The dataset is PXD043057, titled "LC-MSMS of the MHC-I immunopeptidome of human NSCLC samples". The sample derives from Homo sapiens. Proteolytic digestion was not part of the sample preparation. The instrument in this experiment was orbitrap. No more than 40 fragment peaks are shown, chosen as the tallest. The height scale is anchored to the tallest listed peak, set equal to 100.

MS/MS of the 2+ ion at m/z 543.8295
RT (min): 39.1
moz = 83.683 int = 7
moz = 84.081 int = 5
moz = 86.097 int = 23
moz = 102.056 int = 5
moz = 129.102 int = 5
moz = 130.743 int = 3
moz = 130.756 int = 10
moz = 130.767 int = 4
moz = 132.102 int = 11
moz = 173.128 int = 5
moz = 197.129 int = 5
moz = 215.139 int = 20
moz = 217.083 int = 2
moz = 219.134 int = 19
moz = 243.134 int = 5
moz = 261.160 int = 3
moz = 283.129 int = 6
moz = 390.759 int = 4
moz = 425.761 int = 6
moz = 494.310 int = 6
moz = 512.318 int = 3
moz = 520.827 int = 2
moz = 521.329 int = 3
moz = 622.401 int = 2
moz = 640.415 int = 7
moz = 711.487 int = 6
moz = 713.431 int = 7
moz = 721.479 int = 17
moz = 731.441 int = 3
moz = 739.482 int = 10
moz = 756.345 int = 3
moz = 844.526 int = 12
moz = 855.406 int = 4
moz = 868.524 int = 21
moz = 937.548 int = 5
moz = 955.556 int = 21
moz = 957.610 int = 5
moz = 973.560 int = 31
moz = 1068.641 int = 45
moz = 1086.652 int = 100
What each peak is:
* 132.102 = y1
* 219.134 = y2
* 731.441 = y6
* 844.526 = y7
* 957.610 = y8
* 243.134 = b2
* 512.318 = b4
* 640.415 = b5
* 739.482 = b6
* 868.524 = b7
* 955.556 = b8
* 713.431 = y6-H2O
* 494.310 = b4-H2O
* 622.401 = b5-H2O
* 721.479 = b6-H2O
* 425.761 = b7-H2O++
* 937.548 = b8-H2O
* 102.056 = a1
* 215.139 = a2
* 711.487 = a6
* 1086.652 = precursor
* 217.083 = internal ES
* 84.081 = imm. K-NH3
* 86.097 = imm. L/I
Candidate: ELLRKVESL
Conf.: 99%
Alternative assignments: none in contention
Modified residues: none | Precursor mass error: -0.0 ppm | Share of listed intensity explained: 70% | Source protein: GTPase IMAP family member 8 (GIMAP8, Q8ND71) | Organism: Homo sapiens | Order not fixed by the main ion series: none